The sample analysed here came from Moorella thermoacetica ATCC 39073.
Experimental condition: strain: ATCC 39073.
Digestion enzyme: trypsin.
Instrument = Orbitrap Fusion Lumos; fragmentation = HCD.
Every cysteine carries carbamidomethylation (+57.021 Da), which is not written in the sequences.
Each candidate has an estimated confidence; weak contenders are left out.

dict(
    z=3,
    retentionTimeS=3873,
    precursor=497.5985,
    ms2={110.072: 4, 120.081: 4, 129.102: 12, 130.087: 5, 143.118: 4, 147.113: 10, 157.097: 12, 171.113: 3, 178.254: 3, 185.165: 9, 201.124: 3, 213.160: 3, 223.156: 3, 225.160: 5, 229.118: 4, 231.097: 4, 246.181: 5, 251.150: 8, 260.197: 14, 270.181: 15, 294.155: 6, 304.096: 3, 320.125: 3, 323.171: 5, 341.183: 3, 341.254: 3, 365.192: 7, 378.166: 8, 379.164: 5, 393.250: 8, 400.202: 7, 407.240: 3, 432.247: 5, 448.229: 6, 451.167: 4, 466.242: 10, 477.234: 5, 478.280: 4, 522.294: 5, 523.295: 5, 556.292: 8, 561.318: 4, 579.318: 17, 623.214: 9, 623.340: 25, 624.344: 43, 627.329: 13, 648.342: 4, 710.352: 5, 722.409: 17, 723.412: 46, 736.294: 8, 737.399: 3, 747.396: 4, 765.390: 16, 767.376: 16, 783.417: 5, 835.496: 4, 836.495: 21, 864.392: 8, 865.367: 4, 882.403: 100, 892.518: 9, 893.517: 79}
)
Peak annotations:
110.072  imm. H
223.156  a_2
251.150  b_2
400.202  y_3
448.229  b_4-H2O
466.242  b_4
556.292  y_5
561.318  b_5-H2O
627.329  y_6
737.399  a_7
765.390  b_7
783.417  y_8
Likeliest peptide: HLQSIEGVAGVHIM
How sure: high
Modified residues: none
Chemical formula: C65H107N19O19S
Explained intensity: 13%
Cleavage: one end was not made by the enzyme
Order not fixed by the main ion series: H1-L2, Q3-S4, I5-E6, G10-V11, H12-M14